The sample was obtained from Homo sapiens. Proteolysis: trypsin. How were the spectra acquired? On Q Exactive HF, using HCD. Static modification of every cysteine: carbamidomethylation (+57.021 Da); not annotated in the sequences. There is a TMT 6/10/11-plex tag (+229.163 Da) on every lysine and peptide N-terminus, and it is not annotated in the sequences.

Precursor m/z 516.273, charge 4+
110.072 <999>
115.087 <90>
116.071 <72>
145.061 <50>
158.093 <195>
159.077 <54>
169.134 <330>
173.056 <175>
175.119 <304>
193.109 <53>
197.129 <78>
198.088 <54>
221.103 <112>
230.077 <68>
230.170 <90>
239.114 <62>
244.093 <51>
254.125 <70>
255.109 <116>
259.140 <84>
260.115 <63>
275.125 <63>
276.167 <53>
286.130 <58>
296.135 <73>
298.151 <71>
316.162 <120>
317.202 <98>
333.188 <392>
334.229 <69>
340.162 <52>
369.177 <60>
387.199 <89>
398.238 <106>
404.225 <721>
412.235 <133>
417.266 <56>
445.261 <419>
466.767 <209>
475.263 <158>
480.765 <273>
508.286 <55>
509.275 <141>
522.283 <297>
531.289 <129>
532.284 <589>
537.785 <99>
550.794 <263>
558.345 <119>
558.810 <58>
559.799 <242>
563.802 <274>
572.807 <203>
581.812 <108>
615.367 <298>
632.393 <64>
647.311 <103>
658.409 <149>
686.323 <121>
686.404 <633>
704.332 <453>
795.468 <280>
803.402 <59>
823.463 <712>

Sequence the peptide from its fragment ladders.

With a charge of 4+, the precursor at m/z 516.273 amounts to 2061.063 Da as a neutral molecule.

Series: y; read from: C-terminus; start: water plus a proton (19.018):
y1 175.119: +156.101 = R
y2 276.167: +101.048 = T
y3 333.188: +57.021 = G
y4 404.225: +71.037 = A
y5 475.263: +71.038 = A
y6 532.284: +57.021 = G
y7 647.311: +115.027 = D
y8 704.332: +57.021 = G
y9 803.402: +99.070 = V
The gap from the last y ion to the whole peptide (MH+) is 1258.67, which corresponds to a stretch that the mass alone does not identify

b series, N-terminal residue first, counted from a proton (1.007):
b1 317.202: +316.195 = S with the terminal +229.16
b2 445.261: +128.059 = Q
b3 558.345: +113.084 = L/I
b4 615.367: +57.022 = G
b5 686.404: +71.037 = A
b6 823.463: +137.059 = H

Given the precursor mass, the b ion at 823.463 and the y ion at 803.402 break bonds that are 436.21 apart: a stretch that the mass alone does not identify

From these steps alone: SQLGAH[436.21]VGDGAAGTR. Any L could be I.

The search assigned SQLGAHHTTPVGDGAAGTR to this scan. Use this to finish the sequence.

436.21: HTTP, 436.207 by calculation
The peptide's calculated mass is 2061.055 Da.

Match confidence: high
Peak assignments:
* 175.119 = y1
* 276.167 = y2
* 333.188 = y3
* 404.225 = y4
* 475.263 = y5
* 532.284 = y6
* 647.311 = y7
* 704.332 = y8
* 803.402 = y9
* 317.202 = b1
* 445.261 = b2
* 558.345 = b3
* 615.367 = b4
* 686.404 = b5
* 823.463 = b6
* 412.235 = b6(2+)
* 480.765 = b7(2+)
* 531.289 = b8(2+)
* 581.812 = b9(2+)
* 158.093 = y1-NH3
* 259.140 = y2-NH3
* 316.162 = y3-NH3
* 387.199 = y4-NH3
* 686.323 = y8-H2O
* 522.283 = b8-H2O(2+)
* 572.807 = b9-H2O(2+)
* 417.266 = a2
* 658.409 = a5
* 795.468 = a6
* 145.061 = GD-CO internal
* 159.077 = GT internal
* 169.134 = PV-CO internal
* 173.056 = GD internal
* 197.129 = PV internal
* 221.103 = HT-H2O internal
* 230.077 = GDG internal
* 239.114 = HT internal
* 244.093 = DGA internal
* 275.125 = HH internal
* 340.162 = HTT internal
* 369.177 = PVGD internal
* 110.072 = immonium H
* 230.170 = whole tag